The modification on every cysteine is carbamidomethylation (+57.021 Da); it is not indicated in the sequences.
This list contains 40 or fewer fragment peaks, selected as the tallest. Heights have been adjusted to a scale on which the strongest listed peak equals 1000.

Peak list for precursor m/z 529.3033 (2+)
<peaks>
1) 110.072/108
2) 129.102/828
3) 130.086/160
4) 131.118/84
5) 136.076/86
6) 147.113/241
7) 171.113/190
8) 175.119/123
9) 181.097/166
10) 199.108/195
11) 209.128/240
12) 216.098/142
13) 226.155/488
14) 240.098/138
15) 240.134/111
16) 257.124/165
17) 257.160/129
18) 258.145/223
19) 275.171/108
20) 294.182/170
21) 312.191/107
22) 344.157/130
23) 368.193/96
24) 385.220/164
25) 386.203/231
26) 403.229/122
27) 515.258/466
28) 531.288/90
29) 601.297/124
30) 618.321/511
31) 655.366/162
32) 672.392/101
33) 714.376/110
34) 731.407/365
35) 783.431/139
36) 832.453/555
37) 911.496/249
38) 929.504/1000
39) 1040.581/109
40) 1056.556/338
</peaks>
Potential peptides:
  KPTLSQQQK (99%)
Intensity explained: 79%; Cleavages seen: 8 of 8; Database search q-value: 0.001; Neutral mass: 1056.592 Da; Specificity: one end was not made by the enzyme; Order taken from the database: none
Ions assigned: [(929.504, "y8"), (129.102, "y1-H2O"), (832.453, "y7"), (618.321, "y5"), (226.155, "b2"), (731.407, "y6"), (911.496, "b8"), (147.113, "y1"), (209.128, "b2-NH3"), (386.203, "y3-NH3"), (258.145, "y2-NH3"), (199.108, "internal PT"), (171.113, "internal PT-CO"), (294.182, "internal PTL-H2O"), (181.097, "internal PT-H2O"), (257.124, "internal QQ"), (385.220, "y3-H2O"), (130.086, "y1-NH3"), (216.098, "internal SQ"), (783.431, "b7"), (344.157, "internal SQQ"), (257.160, "y2-H2O"), (601.297, "y5-NH3"), (403.229, "y3"), (714.376, "y6-NH3"), (275.171, "y2"), (312.191, "internal PTL"), (531.288, "y4")]

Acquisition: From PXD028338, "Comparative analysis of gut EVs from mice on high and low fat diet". The biological material was derived from Mus musculus. Recorded for this sample: material: small intestine-derived extracellular vesicles; treatment: high-fat diet; extract: ultracentrifugation and sucrose cushion EV pellet. Peptides were produced with trypsin as the protease. Note that the instrument was Q Exactive HF.